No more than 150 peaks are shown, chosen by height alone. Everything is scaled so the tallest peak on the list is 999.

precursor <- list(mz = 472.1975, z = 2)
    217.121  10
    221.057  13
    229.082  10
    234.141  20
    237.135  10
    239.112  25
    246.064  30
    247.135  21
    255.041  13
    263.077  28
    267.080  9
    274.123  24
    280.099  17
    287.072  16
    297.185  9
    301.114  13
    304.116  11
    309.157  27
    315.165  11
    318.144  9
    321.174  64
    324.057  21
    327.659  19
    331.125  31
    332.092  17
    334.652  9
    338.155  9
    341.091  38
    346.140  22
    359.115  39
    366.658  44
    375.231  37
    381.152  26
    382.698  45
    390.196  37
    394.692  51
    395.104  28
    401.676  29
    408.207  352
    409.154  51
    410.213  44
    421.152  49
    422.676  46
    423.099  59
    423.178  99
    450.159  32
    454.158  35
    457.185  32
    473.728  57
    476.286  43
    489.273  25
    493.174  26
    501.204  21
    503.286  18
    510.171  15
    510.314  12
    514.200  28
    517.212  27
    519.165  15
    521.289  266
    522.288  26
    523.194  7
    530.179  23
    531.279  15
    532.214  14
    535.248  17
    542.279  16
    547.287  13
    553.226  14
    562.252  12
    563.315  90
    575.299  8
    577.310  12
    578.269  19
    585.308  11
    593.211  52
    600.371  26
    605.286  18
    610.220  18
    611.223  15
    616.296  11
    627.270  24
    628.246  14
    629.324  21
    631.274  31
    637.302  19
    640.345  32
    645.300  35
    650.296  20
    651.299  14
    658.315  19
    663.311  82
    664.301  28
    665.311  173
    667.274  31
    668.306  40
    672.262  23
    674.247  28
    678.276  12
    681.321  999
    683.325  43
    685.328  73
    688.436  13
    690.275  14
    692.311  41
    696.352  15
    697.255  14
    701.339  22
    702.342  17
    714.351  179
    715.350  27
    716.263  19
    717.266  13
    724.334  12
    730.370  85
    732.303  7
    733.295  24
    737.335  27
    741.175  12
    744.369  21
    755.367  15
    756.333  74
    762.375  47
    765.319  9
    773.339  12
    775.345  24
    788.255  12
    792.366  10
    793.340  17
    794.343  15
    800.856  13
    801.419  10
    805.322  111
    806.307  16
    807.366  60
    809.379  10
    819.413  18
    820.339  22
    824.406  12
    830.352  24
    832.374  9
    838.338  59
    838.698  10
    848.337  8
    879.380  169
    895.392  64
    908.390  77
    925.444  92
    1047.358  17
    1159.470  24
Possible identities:
#1 DM(ox)C(cam)LSSSK | very strong
Chemical formula: C35H62N10O16S2 | Theoretical neutral mass: 942.3787 Da | Error: +1.9 ppm | Bond coverage: 5 of 7 | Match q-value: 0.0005 | Protein's organism: Mus musculus | Observed mass: 942.380 Da | Order not shown by the fragments: D1-M2, S7-K8
Marked peaks: y2 (234.14), y3 (321.17), y4 (408.21), y5 (521.29), y6 (681.32), b3 (423.10), y2-NH3 (217.12), y4-H2O (390.20), y5-H2O (503.29), y6-H2O (663.31), y6-NH3 (664.30), a3 (395.10), internal M(ox)C(cam)L (421.15), y5 isotope (522.29)

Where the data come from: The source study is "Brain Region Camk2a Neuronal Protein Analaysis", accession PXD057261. In terms of species, the sample is from Mus musculus. Recorded for this sample: extract: BONCAT-labelled protein enrichment (DBCO beads). Proteolysis: trypsin. Instrument: timsTOF Pro.